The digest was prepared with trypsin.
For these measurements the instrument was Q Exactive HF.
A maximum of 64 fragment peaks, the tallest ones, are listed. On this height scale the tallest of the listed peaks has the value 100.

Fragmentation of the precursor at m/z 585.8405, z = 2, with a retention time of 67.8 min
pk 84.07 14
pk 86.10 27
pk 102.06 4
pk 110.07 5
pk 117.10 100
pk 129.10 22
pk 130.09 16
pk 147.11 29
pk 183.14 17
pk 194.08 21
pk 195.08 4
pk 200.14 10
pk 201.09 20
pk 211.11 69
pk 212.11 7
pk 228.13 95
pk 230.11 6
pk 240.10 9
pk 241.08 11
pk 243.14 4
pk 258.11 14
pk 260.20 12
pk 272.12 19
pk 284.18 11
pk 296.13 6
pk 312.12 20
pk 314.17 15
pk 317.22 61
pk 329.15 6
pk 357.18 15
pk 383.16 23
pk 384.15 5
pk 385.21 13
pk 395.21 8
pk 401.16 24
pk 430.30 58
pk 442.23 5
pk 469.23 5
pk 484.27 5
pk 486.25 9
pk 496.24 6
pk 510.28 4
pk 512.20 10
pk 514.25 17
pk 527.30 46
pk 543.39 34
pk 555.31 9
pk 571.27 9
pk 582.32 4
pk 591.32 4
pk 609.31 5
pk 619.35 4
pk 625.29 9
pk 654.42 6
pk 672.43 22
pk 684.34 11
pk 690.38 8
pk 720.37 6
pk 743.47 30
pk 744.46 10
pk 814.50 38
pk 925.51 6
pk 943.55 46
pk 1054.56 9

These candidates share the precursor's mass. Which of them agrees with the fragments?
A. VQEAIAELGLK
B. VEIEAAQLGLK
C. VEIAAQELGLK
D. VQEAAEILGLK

Chosen: D (VQEAAEILGLK). Number of matched b and y ions: 9 for A, 4 for B, 5 for C and 11 for D.

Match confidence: secure
Fragment ions: {"immonium L/I": 86.10, "immonium E": 102.06, "y1-H2O": 129.10, "y1": 147.11, "a2": 200.14, "EA internal": 201.09, "b2-NH3": 211.11, "b2": 228.13, "QE-CO internal": 230.11, "QE-H2O internal": 240.10, "EI internal": 243.14, "QE internal": 258.11, "y2": 260.20, "EAA internal": 272.12, "AEI internal": 314.17, "y3": 317.22, "QEA internal": 329.15, "b3": 357.18, "AAEI internal": 385.21, "EAAE internal": 401.16, "y4": 430.30, "y10-H2O²⁺": 527.30, "y5": 543.39, "y6-H2O": 654.42, "y6": 672.43, "y7": 743.47, "y8": 814.50, "y9": 943.55}